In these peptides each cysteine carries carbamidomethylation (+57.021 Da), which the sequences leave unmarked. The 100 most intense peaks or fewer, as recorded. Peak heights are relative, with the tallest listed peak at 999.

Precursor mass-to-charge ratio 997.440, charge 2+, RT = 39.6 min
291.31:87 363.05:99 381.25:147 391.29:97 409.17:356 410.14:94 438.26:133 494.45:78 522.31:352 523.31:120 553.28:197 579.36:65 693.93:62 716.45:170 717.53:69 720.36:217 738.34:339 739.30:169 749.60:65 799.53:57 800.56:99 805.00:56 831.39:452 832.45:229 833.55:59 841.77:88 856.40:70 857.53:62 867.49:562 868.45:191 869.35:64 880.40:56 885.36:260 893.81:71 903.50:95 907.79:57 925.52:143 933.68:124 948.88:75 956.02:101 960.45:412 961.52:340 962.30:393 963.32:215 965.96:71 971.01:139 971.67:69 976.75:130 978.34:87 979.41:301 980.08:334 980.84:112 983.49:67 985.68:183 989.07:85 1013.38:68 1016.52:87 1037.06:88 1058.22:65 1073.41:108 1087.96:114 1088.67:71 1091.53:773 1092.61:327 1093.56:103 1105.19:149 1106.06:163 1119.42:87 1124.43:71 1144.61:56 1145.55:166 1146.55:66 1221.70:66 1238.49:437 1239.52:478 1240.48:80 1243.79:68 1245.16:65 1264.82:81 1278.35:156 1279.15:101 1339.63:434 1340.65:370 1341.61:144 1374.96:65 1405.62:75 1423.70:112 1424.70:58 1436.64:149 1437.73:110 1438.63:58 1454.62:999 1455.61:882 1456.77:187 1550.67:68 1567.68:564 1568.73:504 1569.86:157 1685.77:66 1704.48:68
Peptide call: EPSIIDTFMEDYDFSGK (99%)
Modified residues: none
Formula: C89H128N18O32S
Theoretical neutral mass: 1992.8663 Da
Intensity explained: 53%
Backbone bonds with an ion: 11 of 16
From protein: Flavodoxin (B2M23_01710, A0AAC9QRJ4)
Location: 90-106
Taxon: Eubacterium limosum
Order not shown by the fragments: E1-I4, S15-K17
What each peak is: y12 at 1454.62; y12 iso1 at 1455.61; y9 at 1091.53; y13 at 1567.68; y13 iso1 at 1568.73; y7 at 831.39; y10 at 1238.49; y11 at 1339.63; y8 at 960.45; y11 iso1 at 1340.65; b4-H2O at 409.17; b5-H2O at 522.31; b7-H2O at 738.34; y9 iso1 at 1092.61; y7 iso1 at 832.45; y5 at 553.28; y6 at 716.45; b7-H2O iso1 at 739.30; b10-H2O at 1145.55; y12-H2O at 1436.64; y4 at 438.26; b5-H2O iso1 at 523.31; b12-H2O at 1423.70; y12-H2O iso1 at 1437.73; y9-H2O at 1073.41; b8 at 903.50; b4-H2O iso1 at 410.14; y3 at 291.31; b9-H2O at 1016.52; y6 iso1 at 717.53; y13-NH3 at 1550.67; b14-H2O at 1685.77; b12-H2O iso1 at 1424.70

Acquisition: In terms of species, the sample is from Eubacterium limosum. Recorded for this sample: strain: ATCC 8486; material: cells; medium: defined medium with 50 mM proline betaine; treatment: growth substrate proline betaine. Digestion protease: trypsin. Analysis was carried out on Orbitrap Fusion. Fragment masses are of low resolution, good to about 0.5 m/z.